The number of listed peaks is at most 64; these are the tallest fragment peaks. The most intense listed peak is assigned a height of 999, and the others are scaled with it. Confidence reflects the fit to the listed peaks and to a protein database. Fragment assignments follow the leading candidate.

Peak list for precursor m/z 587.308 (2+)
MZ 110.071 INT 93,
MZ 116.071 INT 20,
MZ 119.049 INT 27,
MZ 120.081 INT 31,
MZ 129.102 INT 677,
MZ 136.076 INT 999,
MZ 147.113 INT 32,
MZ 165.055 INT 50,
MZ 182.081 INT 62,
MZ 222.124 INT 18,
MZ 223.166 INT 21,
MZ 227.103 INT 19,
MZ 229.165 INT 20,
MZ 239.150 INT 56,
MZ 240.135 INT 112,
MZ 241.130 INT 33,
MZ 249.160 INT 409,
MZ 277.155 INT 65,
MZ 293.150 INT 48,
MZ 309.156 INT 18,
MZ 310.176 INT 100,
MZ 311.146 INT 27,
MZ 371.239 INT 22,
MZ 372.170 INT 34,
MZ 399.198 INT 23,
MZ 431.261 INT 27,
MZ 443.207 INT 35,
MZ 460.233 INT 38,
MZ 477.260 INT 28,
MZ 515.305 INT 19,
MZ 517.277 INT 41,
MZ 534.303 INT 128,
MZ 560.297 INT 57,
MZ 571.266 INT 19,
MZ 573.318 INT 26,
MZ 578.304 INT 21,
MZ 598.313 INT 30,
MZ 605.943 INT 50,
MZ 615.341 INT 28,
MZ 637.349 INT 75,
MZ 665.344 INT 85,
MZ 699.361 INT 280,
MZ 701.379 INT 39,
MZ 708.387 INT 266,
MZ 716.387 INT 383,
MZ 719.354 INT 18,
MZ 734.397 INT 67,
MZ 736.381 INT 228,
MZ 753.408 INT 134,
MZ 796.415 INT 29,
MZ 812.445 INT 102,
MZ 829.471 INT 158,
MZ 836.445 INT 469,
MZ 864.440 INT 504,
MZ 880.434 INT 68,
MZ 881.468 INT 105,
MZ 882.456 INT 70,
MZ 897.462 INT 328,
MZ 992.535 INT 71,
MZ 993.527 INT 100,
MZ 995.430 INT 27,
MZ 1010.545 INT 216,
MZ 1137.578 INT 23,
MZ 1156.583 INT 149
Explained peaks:
136.08 → imm(Y)
864.44 → b7+
836.45 → a7+
249.16 → a2+
897.46 → y7+
708.39 → a6+
736.38 → b6+
1010.55 → y8+
534.30 → b4+
310.18 → y2+
993.53 → y8-NH3+
665.34 → b5+
637.35 → a5+
992.54 → b8+
880.43 → y7-NH3+
277.16 → b2+
182.08 → y1+
293.15 → y2-NH3+
517.28 → b4-NH3+
460.23 → internal-TRMA
796.42 → y6+
371.24 → internal-ITR
578.30 → precursor-H2O++
719.35 → b6-NH3+
Putative IDs:
* YITRMAQKY, 99%
Calculated monoisotopic mass: 1172.6012 Da
Bond coverage: 8 of 8

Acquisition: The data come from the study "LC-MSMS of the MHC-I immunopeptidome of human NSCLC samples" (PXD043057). The sample material stems from Homo sapiens. Conditions of this sample: material: lung tumor tissue; clinical group: non-small cell lung carcinoma; extract: MHC class I immunoprecipitation (W6/32), eluted peptides. Digestion protocol: none (no protease). The experiment used orbitrap as its mass spectrometer.